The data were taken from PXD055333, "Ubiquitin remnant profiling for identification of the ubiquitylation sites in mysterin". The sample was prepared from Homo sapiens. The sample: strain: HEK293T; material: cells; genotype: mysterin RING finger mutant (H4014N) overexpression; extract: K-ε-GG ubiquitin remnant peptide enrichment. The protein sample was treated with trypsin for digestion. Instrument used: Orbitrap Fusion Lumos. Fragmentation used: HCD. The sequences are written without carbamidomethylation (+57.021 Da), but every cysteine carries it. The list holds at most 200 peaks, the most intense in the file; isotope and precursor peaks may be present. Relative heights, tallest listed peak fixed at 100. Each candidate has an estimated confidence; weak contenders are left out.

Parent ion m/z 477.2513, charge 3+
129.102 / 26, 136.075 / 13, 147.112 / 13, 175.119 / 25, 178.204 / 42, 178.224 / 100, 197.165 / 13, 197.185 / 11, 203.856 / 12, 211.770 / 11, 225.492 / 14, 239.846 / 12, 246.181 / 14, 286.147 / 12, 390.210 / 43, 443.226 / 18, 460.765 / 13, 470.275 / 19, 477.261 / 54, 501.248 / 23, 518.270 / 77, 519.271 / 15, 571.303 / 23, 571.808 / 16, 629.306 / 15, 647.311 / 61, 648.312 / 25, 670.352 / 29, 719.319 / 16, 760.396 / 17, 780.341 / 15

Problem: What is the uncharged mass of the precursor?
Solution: With 1.00728 as the proton mass, (m/z − 1.00728) × 3 = 1428.732 Da.

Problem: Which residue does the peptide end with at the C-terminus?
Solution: R = arginine.

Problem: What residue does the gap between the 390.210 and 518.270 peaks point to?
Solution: The distance between the peaks is 128.060, which fits the residue mass of glutamine (Q), 128.059.

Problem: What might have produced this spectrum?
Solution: LNK(gg)AEIEQSQR
Confidence: 99%

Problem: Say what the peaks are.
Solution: 175.119 = y1, 390.210 = y3, 443.226 = internal-K(gg)AE, 470.275 = b3, 501.248 = y4-NH3, 518.270 = y4, 519.271 = y4 13C, 629.306 = y5-H2O, 647.311 = y5, 648.312 = y5 13C, 670.352 = b5, 760.396 = y6

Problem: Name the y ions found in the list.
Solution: y1, y3, y4, y5 and y6.

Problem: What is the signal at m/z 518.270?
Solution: The m/z 518.270 peak is y4, meaning the last 4 residues (QSQR), charge 1+.

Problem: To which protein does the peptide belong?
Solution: Ras-related protein Rab-28 (RAB28, P51157), residues 182 to 192.

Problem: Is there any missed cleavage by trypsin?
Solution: None were missed.